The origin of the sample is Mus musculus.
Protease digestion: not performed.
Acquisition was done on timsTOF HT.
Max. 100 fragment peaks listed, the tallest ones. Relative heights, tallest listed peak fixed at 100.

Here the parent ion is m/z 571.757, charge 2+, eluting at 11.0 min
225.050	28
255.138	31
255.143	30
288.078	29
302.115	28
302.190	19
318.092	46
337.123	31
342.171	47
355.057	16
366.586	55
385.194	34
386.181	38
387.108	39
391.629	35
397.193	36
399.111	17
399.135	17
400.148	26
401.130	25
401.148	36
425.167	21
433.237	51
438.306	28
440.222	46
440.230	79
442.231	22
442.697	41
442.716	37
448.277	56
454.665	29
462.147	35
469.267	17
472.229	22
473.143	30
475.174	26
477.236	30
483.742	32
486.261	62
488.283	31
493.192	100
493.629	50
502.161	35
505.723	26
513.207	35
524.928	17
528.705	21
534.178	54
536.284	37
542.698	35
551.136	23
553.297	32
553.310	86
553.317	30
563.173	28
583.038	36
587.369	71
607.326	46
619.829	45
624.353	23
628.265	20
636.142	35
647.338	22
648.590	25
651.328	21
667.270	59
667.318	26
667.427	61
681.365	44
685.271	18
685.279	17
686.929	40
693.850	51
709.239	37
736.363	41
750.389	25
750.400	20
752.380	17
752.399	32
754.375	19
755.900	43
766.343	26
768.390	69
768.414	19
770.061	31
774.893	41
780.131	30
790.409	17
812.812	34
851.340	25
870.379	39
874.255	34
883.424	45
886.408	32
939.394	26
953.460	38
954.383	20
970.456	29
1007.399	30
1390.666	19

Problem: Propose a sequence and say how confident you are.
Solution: GDSDSGALGQHV [near certain]

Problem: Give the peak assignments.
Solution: 255.14 is y2+, 440.22 is y4+, 462.15 is b5+, 536.28 is y5-NH3+, 553.31 is y5+, 607.33 is y6-NH3+, 624.35 is y6+, 681.37 is y7+, 685.28 is b8-H2O+, 750.39 is y8-H2O+, 768.39 is y8+, 883.42 is y9+, 970.46 is y10+, 1007.40 is b11-H2O+

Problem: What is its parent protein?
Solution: Septin-2 (Septin2, P42208), residues 350 to 361.

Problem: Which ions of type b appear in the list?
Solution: b5.